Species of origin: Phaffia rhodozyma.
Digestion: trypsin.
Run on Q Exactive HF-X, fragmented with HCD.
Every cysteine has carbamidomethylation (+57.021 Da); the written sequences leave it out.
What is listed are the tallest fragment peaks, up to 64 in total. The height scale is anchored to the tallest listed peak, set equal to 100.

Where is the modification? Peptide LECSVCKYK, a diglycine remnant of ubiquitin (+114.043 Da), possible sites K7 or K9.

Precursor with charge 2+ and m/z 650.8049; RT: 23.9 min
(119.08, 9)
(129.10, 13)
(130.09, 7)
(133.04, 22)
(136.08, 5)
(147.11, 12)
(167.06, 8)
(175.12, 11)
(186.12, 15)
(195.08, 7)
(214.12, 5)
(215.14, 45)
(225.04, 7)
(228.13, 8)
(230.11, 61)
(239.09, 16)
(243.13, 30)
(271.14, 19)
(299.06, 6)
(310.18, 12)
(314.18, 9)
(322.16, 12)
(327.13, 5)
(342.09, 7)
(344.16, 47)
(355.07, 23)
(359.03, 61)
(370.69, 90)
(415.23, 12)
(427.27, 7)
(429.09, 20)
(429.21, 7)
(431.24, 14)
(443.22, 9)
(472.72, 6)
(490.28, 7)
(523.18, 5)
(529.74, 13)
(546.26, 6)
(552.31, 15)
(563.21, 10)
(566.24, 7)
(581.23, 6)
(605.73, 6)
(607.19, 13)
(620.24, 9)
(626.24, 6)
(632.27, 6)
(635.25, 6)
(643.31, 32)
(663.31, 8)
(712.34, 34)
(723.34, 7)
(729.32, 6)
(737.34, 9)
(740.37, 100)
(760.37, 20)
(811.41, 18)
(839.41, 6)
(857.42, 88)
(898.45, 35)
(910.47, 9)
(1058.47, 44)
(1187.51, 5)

When tested against y1 at 147.11 and y2 at 310.18, the placement at K7 holds and the placement at K9 does not. Site = K7; peptide = LECSVCK[+114.0429]YK.

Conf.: 0.99
Ion assignments: 129.10 -> y1-H2O | 130.09 -> y1-NH3 | 133.04 -> Imm-C(cam) | 136.08 -> Imm-Y | 147.11 -> y1 | 215.14 -> a2 | 243.13 -> b2 | 310.18 -> y2 | 529.74 -> y7^2 | 552.31 -> y3 | 566.24 -> internal CK[+114.0429]Y | 712.34 -> y4 | 811.41 -> y5 | 898.45 -> y6 | 1058.47 -> y7 | 1187.51 -> y8